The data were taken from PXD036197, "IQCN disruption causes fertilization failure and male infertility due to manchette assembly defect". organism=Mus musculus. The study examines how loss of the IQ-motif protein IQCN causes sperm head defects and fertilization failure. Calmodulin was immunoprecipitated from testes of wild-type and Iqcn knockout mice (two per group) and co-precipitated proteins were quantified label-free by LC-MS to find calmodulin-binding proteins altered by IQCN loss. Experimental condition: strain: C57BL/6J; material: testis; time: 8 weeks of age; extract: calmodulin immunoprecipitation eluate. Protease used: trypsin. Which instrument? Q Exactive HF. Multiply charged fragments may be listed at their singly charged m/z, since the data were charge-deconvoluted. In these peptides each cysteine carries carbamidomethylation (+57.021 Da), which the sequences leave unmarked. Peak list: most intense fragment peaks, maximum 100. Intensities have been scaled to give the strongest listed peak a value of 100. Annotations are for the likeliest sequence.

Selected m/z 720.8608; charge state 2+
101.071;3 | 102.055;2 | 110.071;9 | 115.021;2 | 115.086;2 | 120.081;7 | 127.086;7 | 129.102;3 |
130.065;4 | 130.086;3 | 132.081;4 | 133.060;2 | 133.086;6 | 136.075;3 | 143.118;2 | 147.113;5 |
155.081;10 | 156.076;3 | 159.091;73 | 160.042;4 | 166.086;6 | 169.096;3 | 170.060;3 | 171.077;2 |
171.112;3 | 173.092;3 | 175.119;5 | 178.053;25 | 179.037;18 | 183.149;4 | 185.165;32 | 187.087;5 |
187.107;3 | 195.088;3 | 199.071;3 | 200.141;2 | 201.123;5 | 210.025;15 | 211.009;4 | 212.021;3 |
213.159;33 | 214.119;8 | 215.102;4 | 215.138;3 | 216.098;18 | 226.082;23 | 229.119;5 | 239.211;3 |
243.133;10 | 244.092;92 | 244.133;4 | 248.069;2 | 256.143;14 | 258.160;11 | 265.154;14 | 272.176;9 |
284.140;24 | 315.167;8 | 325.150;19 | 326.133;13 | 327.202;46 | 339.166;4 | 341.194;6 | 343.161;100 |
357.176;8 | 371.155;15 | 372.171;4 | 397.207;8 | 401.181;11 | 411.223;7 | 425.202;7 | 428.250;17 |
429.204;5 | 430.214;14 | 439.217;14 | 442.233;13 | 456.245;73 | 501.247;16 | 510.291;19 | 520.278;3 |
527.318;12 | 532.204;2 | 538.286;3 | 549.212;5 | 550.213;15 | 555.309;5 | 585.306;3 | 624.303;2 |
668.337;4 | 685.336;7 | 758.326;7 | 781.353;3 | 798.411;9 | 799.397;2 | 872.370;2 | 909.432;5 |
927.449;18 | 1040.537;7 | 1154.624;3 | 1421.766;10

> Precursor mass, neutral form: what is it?
1439.707 Da = 2 × (m/z − 1.00728).

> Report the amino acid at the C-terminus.
K (lysine).

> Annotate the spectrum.
y1 +K = 147.113, y3 +GH = 341.194, y6²⁺ +NET = 343.161, y7 +L = 798.411, y8 +E = 927.449, y9 +L = 1040.537, b2 +VD = 215.102, b3 +W = 401.181, y1-H2O = 129.102, y1-NH3 = 130.086, y8-H2O = 909.432, a2 = 187.107, int ELN-H2O = 339.166, int ELN = 357.176, E immonium = 102.055, H immonium = 110.071, W immonium = 159.091

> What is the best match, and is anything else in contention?
VDWLELNETGHK
Assignment confidence: 99%

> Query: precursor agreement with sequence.
m/z calculated: 720.8595. Resulting error: +1.8 ppm.